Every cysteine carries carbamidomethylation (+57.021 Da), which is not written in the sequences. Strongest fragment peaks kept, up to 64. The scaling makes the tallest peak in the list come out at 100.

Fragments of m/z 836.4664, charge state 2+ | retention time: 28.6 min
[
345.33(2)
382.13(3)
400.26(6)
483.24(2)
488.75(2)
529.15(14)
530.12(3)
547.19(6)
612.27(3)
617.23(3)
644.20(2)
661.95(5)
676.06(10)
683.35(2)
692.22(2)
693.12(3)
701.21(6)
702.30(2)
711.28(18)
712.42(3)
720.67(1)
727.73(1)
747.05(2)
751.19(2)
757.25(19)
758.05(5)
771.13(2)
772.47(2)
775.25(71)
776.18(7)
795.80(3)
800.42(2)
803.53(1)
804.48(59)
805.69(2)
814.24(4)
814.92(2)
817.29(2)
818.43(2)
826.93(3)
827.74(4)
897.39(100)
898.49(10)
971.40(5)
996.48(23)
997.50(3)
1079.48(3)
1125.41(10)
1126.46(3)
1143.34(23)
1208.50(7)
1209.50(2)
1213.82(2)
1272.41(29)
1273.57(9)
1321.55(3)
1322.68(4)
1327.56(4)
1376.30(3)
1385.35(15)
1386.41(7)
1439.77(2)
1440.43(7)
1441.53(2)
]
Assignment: TGKIM(ox)EVPVGDALIGR
Est. probability: 99%
Modified residues: oxidation on M5 | Backbone bonds with an ion: 10 of 15 | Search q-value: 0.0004 | Protein: ATP synthase subunit alpha (atpA, A0A2T5IN56) | Species: Trichococcus patagoniensis | Observed mass: 1670.918 Da
Interpreted peaks:
ion	m/z
y6	644.20
y7	701.21
y9	897.39
y10	996.48
y11	1125.41
y12	1272.41
y13	1385.35
y13++	693.12
b4	400.26
b5	547.19
b6	676.06
b7	775.25
b9	971.40
b11	1143.34
b13	1327.56
b14	1440.43
b4-H2O	382.13
y5 or b5-H2O	529.15
b7-H2O or y14++	757.25
y7 iso1	702.30
b7 iso1	776.18
y9 iso1	898.49
y10 iso1	997.50
y12 iso1	1273.57
y13 iso1	1386.41
b14 iso1	1441.53

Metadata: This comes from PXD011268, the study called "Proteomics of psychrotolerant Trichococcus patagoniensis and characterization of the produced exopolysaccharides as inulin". The sample material stems from Trichococcus patagoniensis. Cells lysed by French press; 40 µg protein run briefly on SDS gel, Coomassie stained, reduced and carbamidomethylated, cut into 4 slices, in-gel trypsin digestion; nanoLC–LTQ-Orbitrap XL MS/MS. Recorded for this sample: strain: DSM 18806T; material: cells; treatment: growth at 0 °C; extract: French press lysate, in-gel tryptic digest; fraction: gel slice b. Digestion: trypsin. The peptide ions were fragmented by CID. Expect fragment mass errors of up to 0.5 m/z.